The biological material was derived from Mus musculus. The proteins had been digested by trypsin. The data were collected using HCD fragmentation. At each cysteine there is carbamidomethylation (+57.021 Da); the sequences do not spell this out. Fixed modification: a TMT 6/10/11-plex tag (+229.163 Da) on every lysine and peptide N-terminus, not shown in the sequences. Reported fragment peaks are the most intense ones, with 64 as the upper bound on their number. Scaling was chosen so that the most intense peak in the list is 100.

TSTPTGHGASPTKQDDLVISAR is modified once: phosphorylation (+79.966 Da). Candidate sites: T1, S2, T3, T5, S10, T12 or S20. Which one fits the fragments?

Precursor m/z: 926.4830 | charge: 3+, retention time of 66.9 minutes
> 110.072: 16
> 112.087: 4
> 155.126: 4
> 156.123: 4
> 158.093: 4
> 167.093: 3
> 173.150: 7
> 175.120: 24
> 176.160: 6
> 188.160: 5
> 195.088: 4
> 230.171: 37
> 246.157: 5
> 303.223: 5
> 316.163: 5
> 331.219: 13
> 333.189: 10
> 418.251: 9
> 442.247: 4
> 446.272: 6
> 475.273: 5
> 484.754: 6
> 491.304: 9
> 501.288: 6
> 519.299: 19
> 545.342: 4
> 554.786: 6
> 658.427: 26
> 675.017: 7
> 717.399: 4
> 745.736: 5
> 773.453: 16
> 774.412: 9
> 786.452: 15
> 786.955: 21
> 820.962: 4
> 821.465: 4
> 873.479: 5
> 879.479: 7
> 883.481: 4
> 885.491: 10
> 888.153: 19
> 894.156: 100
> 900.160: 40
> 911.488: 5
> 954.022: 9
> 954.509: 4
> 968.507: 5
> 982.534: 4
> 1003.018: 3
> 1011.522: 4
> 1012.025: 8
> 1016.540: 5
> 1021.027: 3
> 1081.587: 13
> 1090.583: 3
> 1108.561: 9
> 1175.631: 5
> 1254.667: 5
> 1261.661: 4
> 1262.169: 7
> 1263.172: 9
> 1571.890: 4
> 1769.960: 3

The signal assigned to y12(2+) at 786.452 and y12 at 1571.890 is compatible with S10 and not with T12. What is seen for b8(2+) at 484.754, b7 at 911.488 and b8 at 968.507 fits S10 and does not fit T5. When tested against b8(2+) at 484.754, b3 at 519.299 and b7 at 911.488, the placement at S10 holds and the placement at T3 does not. The site is S10, that is, TSTPTGHGAS[Phospho]PTKQDDLVISAR.

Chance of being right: 99%
Explained peaks: 110.072 = imm(H), 112.087 = imm(R-NH3), 158.093 = y1-NH3, 167.093 = internal-GH-CO, 175.120 = y1, 195.088 = internal-GH, 230.171 = intact tag, 246.157 = y2, 303.223 = a1, 316.163 = y3-NH3, 331.219 = b1, 333.189 = y3, 418.251 = b2, 446.272 = y4, 484.754 = b8(2+), 491.304 = a3, 501.288 = b3-H2O, 519.299 = b3, 545.342 = y5, 554.786 = b10-H3PO4(2+), 658.427 = y6, 717.399 = b5, 773.453 = y7, 786.452 = y12(2+), 786.955 = y12(2+) iso1, 820.962 = y13-H3PO4(2+), 821.465 = y13-H3PO4(2+) iso1, 883.481 = a7, 911.488 = b7, 968.507 = b8, 1011.522 = b16-H3PO4(2+), 1012.025 = b16-H3PO4(2+) iso1, 1016.540 = y9, 1108.561 = b10-H3PO4, 1571.890 = y12